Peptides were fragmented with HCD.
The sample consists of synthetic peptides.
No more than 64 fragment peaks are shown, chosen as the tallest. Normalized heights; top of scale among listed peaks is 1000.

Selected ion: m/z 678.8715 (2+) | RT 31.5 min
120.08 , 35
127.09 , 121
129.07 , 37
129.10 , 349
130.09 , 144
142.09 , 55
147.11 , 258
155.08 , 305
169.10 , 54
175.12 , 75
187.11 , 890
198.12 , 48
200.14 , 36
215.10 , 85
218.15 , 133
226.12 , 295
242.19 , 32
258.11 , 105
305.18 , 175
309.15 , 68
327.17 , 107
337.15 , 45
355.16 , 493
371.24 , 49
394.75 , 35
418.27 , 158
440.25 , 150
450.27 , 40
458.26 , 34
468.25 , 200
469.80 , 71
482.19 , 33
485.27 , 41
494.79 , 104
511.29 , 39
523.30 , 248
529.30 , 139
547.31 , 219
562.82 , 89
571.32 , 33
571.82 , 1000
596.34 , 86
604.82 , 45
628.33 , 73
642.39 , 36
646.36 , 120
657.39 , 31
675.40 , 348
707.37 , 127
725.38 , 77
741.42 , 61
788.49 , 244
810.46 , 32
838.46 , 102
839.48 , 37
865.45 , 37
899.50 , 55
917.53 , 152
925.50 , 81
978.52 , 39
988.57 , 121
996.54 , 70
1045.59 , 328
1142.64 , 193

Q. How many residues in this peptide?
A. It has 13 residues.

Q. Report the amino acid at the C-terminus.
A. That is lysine (K).

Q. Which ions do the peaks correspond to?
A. 147.11 (y_1+); 218.15 (y_2+); 305.18 (y_3+); 418.27 (y_4+); 547.31 (y_5+); 675.40 (y_6+); 788.49 (y_7+); 394.75 (y_7++); 917.53 (y_8+); 988.57 (y_9+); 494.79 (y_9++); 1045.59 (y_10+); 523.30 (y_10++); 1142.64 (y_11+); 571.82 (y_11++); 215.10 (b_2+); 129.10 (y_1-H2O+); 130.09 (y_1-NH3+); 200.14 (y_2-H2O+); 529.30 (y_5-H2O+); 657.39 (y_6-H2O+); 450.27 (y_8-H2O++); 562.82 (y_11-H2O++); 187.11 (a_2+); 127.09 (internal PG-CO); 129.07 (internal GA); 155.08 (internal PG); 226.12 (internal PGA); 242.19 (internal IK); 258.11 (internal GAE); 355.16 (internal PGAE); 458.26 (internal KELS); 468.25 (internal PGAEI); 596.34 (internal PGAEIK)

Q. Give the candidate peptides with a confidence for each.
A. DVPGAEIKELSAK
Match probability: 0.99

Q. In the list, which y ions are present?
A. y1, y2, y3, y4, y5, y6, y7, y8, y9, y10 and y11.